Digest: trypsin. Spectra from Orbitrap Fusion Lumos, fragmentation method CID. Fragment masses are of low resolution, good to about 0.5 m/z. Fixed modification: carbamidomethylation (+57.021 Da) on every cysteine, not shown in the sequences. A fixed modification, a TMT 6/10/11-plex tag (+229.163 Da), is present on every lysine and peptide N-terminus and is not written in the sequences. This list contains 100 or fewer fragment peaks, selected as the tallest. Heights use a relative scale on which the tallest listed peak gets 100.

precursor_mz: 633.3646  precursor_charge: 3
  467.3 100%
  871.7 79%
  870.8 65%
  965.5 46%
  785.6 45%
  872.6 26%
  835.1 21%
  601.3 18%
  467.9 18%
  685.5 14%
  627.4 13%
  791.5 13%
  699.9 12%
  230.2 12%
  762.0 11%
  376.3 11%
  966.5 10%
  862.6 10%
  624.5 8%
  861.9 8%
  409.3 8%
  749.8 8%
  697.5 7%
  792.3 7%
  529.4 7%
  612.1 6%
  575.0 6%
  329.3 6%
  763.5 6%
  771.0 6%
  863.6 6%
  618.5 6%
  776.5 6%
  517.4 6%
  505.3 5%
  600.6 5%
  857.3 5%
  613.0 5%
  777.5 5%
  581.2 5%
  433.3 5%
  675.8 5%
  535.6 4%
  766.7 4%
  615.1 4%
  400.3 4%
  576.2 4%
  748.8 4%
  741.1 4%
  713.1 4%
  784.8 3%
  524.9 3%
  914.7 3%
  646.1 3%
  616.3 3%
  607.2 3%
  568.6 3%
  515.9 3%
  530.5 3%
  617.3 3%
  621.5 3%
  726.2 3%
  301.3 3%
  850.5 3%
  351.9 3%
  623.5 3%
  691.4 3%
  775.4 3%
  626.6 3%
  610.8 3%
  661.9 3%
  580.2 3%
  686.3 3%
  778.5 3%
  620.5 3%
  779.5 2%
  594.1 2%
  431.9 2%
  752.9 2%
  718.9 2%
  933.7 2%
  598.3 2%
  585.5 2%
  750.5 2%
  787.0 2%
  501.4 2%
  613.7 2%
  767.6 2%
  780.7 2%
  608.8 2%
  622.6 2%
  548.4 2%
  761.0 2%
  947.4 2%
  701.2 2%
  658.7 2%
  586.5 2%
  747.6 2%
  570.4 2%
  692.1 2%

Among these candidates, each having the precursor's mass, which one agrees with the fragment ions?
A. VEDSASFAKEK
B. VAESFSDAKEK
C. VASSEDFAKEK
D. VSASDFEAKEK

Option B. b and y ions matched: 11 for A, 20 for B, 14 for C and 11 for D.

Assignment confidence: 99%
Fragment annotation: 301.3 = a1; 329.3 = b1; 376.3 = y1; 400.3 = b2; 467.3 = y4++; 501.4 = a3; 505.3 = y2; 529.4 = b3; 530.5 = b3 isotope; 627.4 = precursor-H2O+++; 685.5 = y8++; 762.0 = b10++; 763.5 = b5; 785.6 = y10++; 850.5 = b6; 862.6 = y3; 863.6 = y3 isotope; 933.7 = y4; 965.5 = b7; 966.5 = b7 isotope